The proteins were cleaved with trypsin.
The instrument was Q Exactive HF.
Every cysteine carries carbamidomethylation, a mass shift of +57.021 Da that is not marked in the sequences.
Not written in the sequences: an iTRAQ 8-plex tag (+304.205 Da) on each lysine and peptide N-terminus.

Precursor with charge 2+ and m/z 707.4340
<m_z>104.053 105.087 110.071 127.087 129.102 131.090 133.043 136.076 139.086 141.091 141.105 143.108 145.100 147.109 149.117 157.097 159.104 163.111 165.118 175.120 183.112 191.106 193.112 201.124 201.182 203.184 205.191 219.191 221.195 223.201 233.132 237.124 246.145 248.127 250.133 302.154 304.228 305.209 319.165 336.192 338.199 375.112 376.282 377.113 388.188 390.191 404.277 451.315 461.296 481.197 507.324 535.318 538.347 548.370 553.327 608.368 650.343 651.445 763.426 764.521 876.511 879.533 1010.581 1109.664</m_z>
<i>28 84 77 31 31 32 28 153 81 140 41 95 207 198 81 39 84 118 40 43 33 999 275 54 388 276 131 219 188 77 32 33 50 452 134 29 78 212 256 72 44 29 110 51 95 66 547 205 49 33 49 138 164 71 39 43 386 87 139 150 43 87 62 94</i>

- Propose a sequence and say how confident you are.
  1) VMN(deam)LISK [0.99]

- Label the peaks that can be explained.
  451.315 (y1), 538.347 (y2), 764.521 (y4), 879.533 (y5), 1010.581 (y6), 404.277 (b1), 535.318 (b2), 650.343 (b3), 763.426 (b4), 876.511 (b5), 376.282 (a1), 507.324 (a2), 104.053 (imm M), 305.209 (tag ion)

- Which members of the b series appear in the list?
  b1, b2, b3, b4 and b5.

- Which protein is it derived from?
  ST13 Hsp70 interacting protein (ST13, A0A452F1P8), residues 359 to 365 (shared; other genes: 2).